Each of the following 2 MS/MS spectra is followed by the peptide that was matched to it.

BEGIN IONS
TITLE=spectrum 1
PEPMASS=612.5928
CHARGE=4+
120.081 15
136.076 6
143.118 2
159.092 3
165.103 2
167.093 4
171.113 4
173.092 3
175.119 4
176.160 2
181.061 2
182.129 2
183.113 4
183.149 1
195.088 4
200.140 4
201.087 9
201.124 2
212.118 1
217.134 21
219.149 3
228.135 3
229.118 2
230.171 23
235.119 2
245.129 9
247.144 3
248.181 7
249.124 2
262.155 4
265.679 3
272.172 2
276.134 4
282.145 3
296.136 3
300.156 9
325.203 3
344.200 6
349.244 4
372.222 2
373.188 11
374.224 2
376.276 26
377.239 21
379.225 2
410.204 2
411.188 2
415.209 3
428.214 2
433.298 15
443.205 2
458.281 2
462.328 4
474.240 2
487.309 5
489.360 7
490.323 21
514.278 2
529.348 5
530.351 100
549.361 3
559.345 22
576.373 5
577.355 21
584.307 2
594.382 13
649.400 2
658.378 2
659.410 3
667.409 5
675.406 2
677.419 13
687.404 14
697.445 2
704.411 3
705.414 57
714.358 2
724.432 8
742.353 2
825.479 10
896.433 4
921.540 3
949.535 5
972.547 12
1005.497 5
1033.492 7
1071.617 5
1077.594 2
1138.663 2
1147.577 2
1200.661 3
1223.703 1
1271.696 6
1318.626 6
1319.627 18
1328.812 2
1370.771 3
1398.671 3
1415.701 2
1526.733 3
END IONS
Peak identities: 376.28 = y1, 433.30 = y2, 530.35 = y3, 265.68 = y3(2+), 667.41 = y4, 724.43 = y5, 825.48 = y6, 972.55 = y7, 1071.62 = y8, 1200.66 = y9, 1271.70 = y10, 1370.77 = y11, 377.24 = b1, 490.32 = b2, 577.36 = b3, 705.41 = b4, 949.54 = b6, 1077.59 = b7, 649.40 = y4-18, 559.35 = b3-18, 687.40 = b4-18, 349.24 = a1, 462.33 = a2, 549.36 = a3, 677.42 = a4, 921.54 = a6, 143.12 = internal VA-28, 167.09 = internal GH-28, 171.11 = internal VA, 173.09 = internal AE-28, 183.11 = internal LS-18, 195.09 = internal GH, 200.14 = internal QV-28, 201.09 = internal AE, 201.12 = internal LS, 217.13 = internal PF-28, 219.15 = internal VF-28, 228.14 = internal QV, 229.12 = internal EV, 235.12 = internal HP, 245.13 = internal PF, 247.14 = internal VF, 249.12 = internal FT, 276.13 = internal FQ, 282.15 = internal VAE-18, 296.14 = internal TGH, 300.16 = internal VAE, 373.19 = internal QPF, 428.21 = internal QVAE, 443.21 = internal FTGH, 120.08 = imm. F, 230.17 = whole tag
Best candidate: [TMT6plex]-FLSQPFQVAEVFTGHPGK[TMT6plex]
Match probability: 0.99
Mass error: +0.3 ppm | Backbone bonds with an ion: 16 of 17 | Neutral mass: 2446.342 Da

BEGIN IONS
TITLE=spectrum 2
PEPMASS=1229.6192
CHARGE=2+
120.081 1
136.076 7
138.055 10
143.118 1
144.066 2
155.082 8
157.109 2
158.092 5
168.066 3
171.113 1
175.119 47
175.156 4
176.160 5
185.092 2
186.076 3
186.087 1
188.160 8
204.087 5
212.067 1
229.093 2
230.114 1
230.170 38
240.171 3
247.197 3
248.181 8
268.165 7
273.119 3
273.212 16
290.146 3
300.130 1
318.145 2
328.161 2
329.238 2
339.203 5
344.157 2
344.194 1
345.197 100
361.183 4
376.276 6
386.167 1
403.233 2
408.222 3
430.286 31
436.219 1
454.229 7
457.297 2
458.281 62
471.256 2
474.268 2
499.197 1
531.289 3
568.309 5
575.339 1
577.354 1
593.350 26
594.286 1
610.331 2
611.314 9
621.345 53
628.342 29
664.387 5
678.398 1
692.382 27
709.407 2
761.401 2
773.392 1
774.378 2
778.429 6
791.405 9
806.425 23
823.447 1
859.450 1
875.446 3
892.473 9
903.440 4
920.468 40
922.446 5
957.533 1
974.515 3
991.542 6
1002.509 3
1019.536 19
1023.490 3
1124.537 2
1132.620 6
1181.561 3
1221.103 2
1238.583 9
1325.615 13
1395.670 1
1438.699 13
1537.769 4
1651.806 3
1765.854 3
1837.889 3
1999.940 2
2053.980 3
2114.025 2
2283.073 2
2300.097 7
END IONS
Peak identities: 175.12 = y1, 290.15 = y2, 361.18 = y3, 474.27 = y4, 531.29 = y5, 628.34 = y6, 791.41 = y7, 922.45 = y8, 1023.49 = y9, 1124.54 = y10, 1181.56 = y11, 1238.58 = y12, 1325.62 = y13, 1438.70 = y14, 1537.77 = y15, 1651.81 = y16, 1765.85 = y17, 1999.94 = y19, 345.20 = b1, 458.28 = b2, 621.35 = b3, 692.38 = b4, 806.43 = b5, 920.47 = b6, 1019.54 = b7, 1132.62 = b8, 157.11 = y1-18, 158.09 = y1-17, 273.12 = y2-17, 344.16 = y3-17, 610.33 = y6-18, 611.31 = y6-17, 773.39 = y7-18, 774.38 = y7-17, 903.44 = b6-17, 1002.51 = b7-17, 430.29 = a2, 593.35 = a3, 664.39 = a4, 778.43 = a5, 892.47 = a6, 991.54 = a7, 143.12 = internal GI-28, 155.08 = internal PG, 171.11 = internal GI, 186.09 = internal AN, 229.09 = internal NN, 268.17 = internal PGI, 300.13 = internal ANN, 318.15 = internal YPG, 328.16 = internal NNV, 339.20 = internal PGIA, 454.23 = internal PGIAD, 136.08 = imm. Y, 230.17 = whole tag
Best candidate: [TMT6plex]-DLYANNVLSGGTTMYPGIADR selected as M+1
Match probability: 0.90
Backbone bonds with an ion: 20 of 20 | Neutral mass: 2457.224 Da (M+1 peak)

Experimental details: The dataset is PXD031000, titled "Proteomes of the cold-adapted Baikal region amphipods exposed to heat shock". Experimental condition: organism: Eulimnogammarus verrucosus; material: whole body; mixed conditions: heat shock (24.6 °C, 24 h), control 6 °C before and after exposition, pooled reference. Protease: trypsin. For these measurements the instrument was Q Exactive. Fragment peaks have been charge-reduced to 1+ wherever their charge could be determined.